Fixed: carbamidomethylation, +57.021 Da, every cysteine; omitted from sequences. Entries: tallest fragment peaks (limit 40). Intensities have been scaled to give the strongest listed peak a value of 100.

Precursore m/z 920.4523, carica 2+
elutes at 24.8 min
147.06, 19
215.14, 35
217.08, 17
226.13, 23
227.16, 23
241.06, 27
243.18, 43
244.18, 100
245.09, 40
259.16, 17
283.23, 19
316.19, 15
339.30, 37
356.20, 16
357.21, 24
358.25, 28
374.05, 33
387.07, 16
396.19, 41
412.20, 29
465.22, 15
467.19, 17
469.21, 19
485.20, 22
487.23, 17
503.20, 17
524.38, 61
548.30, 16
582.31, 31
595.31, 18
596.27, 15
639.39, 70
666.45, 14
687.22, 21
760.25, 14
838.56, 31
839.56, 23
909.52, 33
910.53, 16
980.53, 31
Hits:
  LEDEEEDAAAKGPQLPK (near certain)
Elemental formula: C78H126N20O31
Monoisotopic mass: 1838.8898 Da
Error: +0.1 ppm
Intensity explained: 58%
Bonds covered: 13 of 16
Organism: Chlamydomonas reinhardtii
Order not fixed by the main ion series: L1-E2, A10-K11
Matched peaks: 147.06 = y(1), 244.18 = y(2), 357.21 = y(3), 485.20 = y(4), 582.31 = y(5), 639.39 = y(6), 838.56 = y(8), 909.52 = y(9), 980.53 = y(10), 548.30 = y(11)^2+, 243.18 = b(2), 358.25 = b(3), 487.23 = b(4), 226.13 = y(2)-H2O, 227.16 = y(2)-NH3, 339.30 = y(3)-H2O, 467.19 = y(4)-H2O, 469.21 = b(4)-H2O, 215.14 = a(2), 910.53 = y(9) 13C

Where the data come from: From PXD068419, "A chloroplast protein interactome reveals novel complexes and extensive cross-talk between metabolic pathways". Sample from Chlamydomonas reinhardtii. The sample: material: cells; genotype: expressing Venus-3xFLAG-tagged chloroplast protein; treatment: anti-FLAG affinity purification; medium: TP medium, air bubbling, 150 umol photons m-2 s-1 light; extract: FLAG pull-down eluate, in-gel tryptic digest. The protease used was trypsin. Data were collected on Orbitrap Fusion Lumos. Expect fragment mass errors of up to 0.5 m/z.